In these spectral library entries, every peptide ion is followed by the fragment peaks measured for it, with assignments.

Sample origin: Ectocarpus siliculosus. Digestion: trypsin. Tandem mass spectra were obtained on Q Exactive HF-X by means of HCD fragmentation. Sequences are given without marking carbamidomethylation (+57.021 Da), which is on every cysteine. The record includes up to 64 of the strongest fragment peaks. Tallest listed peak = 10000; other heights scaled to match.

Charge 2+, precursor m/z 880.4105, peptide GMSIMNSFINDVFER
123.118/859
129.103/1831
130.066/858
130.087/1003
136.062/3689
136.076/2825
147.113/917
152.057/2625
152.399/867
159.093/734
161.075/1849 [a2]
169.135/986
171.113/729
173.129/4126 [internal SI-CO]
175.119/3894 [y1]
189.069/3193 [b2]
200.141/1134 [internal IN-CO]
201.124/2306 [internal SI]
203.121/845
215.139/1032
217.136/814 [internal IM-CO]
219.078/795 [internal MS]
228.134/1021 [internal IN]
231.118/908
235.108/812 [internal SF]
243.135/696
244.166/1431
245.130/790 [internal IM]
258.090/4653 [b3-H2O]
268.167/912
276.102/5913 [b3]
302.279/2034
304.163/1296 [y2]
312.052/735
330.062/1028
343.180/2137
361.190/1304 [a4]
371.177/3684 [b4-H2O]
389.132/1103
389.187/1729 [b4]
409.191/926
451.229/3196 [y3]
473.241/779
550.298/3718 [y4]
665.321/1853 [y5]
731.337/1180
751.363/1058
779.370/4958 [y6]
846.427/969
848.419/717
892.454/6118 [y7]
894.480/807
1023.450/795
1039.518/6714 [y8]
1040.740/908
1126.548/6646 [y9]
1127.567/3506
1128.545/1509
1223.556/2117 [y10-NH3]
1240.597/10000 [y10]
1242.591/1597
1354.607/1975 [y11-NH3]
1371.636/9141 [y11]
1520.752/756
Chance of being right: 99%